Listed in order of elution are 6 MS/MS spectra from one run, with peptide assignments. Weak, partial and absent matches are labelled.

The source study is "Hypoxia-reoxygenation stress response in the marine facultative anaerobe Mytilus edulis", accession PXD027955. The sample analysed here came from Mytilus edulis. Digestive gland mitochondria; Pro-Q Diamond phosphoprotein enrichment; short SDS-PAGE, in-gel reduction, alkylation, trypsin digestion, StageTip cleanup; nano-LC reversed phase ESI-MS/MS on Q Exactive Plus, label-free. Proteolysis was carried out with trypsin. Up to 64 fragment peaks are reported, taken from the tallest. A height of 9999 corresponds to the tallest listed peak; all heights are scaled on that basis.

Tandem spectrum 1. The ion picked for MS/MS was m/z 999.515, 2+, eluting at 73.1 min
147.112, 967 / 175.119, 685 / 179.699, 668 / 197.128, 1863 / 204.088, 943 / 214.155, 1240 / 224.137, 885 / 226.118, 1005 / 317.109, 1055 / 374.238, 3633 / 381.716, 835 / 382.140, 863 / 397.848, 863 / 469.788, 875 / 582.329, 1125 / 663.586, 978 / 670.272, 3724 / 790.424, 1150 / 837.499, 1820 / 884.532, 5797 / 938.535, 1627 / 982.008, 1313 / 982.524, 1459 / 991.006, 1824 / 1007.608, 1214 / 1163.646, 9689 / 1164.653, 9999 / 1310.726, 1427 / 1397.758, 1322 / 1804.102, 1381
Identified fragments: 147.112 = y1+; 214.155 = a2+; 224.137 = b2-H2O+; 226.118 = int PQ; 317.109 = int DNS; 374.238 = y4+; 582.329 = y11++; 670.272 = b6-NH3+; 837.499 = y8+; 938.535 = y9+; 1163.646 = y11+; 1164.653 = y11+ isotope; 1310.726 = y12+; 1397.758 = y13+
Proposed peptide: QLEDNSFPQTHNIVGAVK picked at isotope +1 0.90
Calculated mass: 1996.0014 Da
Residues whose order the peaks leave open: Q1-N5, P8-Q9, H11-V14, G15-V17

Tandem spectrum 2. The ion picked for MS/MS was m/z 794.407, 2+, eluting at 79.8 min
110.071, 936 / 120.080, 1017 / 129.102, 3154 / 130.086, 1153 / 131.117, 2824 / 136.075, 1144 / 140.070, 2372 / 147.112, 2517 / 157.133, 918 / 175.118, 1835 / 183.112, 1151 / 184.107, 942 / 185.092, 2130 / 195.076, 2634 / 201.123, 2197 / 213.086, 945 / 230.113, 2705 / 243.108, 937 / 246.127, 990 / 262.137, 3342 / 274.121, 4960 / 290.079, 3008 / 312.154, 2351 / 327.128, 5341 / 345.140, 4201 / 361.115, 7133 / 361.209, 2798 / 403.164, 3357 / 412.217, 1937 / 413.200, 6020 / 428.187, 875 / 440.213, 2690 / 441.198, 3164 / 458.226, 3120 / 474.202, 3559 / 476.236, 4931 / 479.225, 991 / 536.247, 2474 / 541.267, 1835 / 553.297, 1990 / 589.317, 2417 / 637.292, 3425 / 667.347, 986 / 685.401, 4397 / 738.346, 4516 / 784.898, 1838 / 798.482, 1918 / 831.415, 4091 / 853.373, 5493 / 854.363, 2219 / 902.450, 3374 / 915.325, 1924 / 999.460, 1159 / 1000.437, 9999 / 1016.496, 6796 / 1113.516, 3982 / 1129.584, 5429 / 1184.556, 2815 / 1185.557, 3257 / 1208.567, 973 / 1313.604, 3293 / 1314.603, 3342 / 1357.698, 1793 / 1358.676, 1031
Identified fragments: 129.102 = y1-H2O+; 130.086 = y1-NH3+; 136.075 = imm Y; 147.112 = y1+; 230.113 = b3+; 262.137 = y2+; 327.128 = b4-H2O+; 345.140 = b4+; 361.209 = y3+; 784.898 = parent-H2O++; 1113.516 = b10+; 1357.698 = y11+
Proposed peptide: ATGDYYNISKLVDK picked at isotope +1 0.65; or another sequence or form 0.35

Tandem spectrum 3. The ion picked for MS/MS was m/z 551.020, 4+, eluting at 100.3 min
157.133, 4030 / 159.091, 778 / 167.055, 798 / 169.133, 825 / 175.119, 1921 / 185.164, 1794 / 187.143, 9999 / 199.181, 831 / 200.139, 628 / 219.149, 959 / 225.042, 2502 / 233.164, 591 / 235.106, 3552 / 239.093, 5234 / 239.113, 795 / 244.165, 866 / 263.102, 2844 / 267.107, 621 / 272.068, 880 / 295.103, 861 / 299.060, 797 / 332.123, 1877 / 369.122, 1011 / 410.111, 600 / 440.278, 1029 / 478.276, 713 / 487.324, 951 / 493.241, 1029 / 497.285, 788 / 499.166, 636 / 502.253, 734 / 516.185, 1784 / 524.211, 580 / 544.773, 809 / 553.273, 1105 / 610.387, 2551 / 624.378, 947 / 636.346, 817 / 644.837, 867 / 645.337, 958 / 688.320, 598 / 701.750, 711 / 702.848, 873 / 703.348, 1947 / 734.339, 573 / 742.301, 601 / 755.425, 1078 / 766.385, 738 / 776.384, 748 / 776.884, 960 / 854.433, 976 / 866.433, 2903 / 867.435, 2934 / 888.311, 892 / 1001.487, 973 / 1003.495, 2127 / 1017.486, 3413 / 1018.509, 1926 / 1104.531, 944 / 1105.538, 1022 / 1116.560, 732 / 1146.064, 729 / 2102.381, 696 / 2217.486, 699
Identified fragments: 187.143 = y3++; 244.165 = y4++; 487.324 = y4+; 624.378 = y5+; 755.425 = y6+; 776.384 = b7-H2O+; 1001.487 = y8+
Proposed peptide: TIIVHDDGNSFDMMHNLIK picked at isotope +1 0.80; or another sequence or form 0.20

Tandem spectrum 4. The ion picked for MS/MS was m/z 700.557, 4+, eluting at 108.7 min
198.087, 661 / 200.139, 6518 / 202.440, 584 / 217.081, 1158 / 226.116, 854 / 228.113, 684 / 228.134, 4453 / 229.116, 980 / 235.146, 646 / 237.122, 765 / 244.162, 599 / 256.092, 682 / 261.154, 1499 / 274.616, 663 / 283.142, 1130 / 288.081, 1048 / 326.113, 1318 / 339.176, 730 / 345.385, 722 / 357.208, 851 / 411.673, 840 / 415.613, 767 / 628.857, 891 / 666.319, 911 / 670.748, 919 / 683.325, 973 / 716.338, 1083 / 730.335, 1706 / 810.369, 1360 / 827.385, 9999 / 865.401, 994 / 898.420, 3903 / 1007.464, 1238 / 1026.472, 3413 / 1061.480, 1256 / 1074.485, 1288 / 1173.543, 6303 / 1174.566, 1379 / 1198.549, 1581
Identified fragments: 261.154 = y2+; 288.081 = b3+; 730.335 = y6+; 827.385 = y7+; 898.420 = y8+; 1061.480 = y9+; 1198.549 = y10+
Proposed peptide: DGDTYTHIC[Carbamidomethyl]QYFVHYAPPDEQNK picked at isotope +1 0.75; or DGDTYTHIC[Carbamidomethyl]Q[Deamidated]YFVHYAPPDEQNK 0.15
The extra dalton could be deamidation or an isotope peak.

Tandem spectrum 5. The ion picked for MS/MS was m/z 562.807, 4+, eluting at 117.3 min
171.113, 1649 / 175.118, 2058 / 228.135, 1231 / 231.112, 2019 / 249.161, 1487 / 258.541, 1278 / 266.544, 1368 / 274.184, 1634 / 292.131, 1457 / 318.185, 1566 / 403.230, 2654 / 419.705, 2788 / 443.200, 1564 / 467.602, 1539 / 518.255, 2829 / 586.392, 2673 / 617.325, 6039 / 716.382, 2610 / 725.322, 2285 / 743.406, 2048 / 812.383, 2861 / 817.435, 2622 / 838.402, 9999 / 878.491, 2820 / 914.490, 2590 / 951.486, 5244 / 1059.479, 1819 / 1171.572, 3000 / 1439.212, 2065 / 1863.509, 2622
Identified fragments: 171.113 = b2+; 419.705 = b9++; 586.392 = y5+; 838.402 = b9+; 878.491 = y7+; 951.486 = b10+; 1171.572 = b12+
Proposed peptide: IGSHITGGDIYGVVYENILVK picked at isotope +1 0.90
Calculated mass: 2246.1947 Da
Residues whose order the peaks leave open: I1-G2, S3-D9, Y11-G12, Y15-E16, N17-K21

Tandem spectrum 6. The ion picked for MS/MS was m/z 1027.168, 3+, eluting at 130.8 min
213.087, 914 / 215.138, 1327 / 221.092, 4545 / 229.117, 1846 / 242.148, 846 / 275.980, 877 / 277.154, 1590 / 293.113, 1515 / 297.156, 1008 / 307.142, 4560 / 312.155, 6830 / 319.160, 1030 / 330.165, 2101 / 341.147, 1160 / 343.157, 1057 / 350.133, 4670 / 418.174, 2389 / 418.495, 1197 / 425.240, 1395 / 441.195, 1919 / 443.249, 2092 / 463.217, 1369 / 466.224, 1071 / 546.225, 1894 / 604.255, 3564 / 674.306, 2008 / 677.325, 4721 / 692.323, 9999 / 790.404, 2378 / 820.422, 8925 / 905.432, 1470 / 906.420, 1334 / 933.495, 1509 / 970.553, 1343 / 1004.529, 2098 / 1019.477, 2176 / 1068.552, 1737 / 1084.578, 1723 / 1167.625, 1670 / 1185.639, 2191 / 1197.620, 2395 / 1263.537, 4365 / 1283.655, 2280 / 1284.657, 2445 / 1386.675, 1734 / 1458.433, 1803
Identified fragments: 215.138 = int TL; 229.117 = b2+; 242.148 = int LQ; 307.142 = y2+; 312.155 = b3-H2O+; 330.165 = b3+; 343.157 = int NDI; 418.174 = y3-H2O+; 425.240 = b4-H2O+; 443.249 = b4+; 546.225 = y4-H2O+; 677.325 = y5+; 790.404 = y6+; 905.432 = y7+; 1019.477 = y8+; 1084.578 = b10+; 1167.625 = b11-H2O+; 1185.639 = b11+; 1263.537 = y10+; 1386.675 = b24++
Proposed peptide: IDTLLGKEDVTLQELM[Oxidation]DENDILQEC[Carbamidomethyl]K picked at isotope +1 0.90
Calculated mass: 3077.4784 Da
Residues whose order the peaks leave open: I1-D2, L5-V10, L12-M16, D17-E18, L22-E24, C25-K26